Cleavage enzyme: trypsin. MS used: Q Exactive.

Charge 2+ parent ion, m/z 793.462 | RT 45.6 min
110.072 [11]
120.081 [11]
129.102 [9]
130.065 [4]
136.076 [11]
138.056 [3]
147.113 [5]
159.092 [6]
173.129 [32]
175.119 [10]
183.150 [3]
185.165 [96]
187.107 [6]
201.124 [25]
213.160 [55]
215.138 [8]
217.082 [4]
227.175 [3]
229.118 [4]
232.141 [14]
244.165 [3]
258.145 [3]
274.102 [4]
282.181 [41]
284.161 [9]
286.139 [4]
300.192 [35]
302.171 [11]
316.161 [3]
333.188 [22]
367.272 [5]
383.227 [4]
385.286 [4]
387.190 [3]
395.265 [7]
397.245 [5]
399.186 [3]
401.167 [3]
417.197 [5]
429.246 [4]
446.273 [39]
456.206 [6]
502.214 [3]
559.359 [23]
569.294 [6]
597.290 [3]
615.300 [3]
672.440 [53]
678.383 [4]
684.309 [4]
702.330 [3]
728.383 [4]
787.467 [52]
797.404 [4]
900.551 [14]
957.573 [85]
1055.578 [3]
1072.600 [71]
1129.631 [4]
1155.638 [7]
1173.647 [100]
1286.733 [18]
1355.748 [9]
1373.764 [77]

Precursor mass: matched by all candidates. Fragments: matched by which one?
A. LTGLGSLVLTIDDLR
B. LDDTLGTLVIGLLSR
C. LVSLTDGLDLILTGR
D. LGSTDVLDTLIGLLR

C, LVSLTDGLDLILTGR.

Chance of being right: 99%
Peak identities: y11 1173.647, a2 185.165, y9 957.573, y13 1373.764, y10 1072.600, b2 213.160, y6 672.440, y7 787.467, b3-H2O 282.181, y4 446.273, b3 300.192, int SL-CO 173.129, int SL 201.124, y5 559.359, y3 333.188, y12 1286.733, y8 900.551, y2 232.141, int SLT 302.171, y1 175.119, int SLT-H2O 284.161, y13-H2O 1355.748, int LT 215.138, y11-H2O 1155.638, b4-H2O 395.265, int VS 187.107, int SLTD 417.197, int TDG 274.102, int TD 217.082, int DGL 286.139, y13-H2O^2 678.383, y4-NH3 429.246, int LD 229.118, y3-NH3 316.161, int LI 227.175, int DGLD 401.167, y10-NH3 1055.578, int LTDG 387.190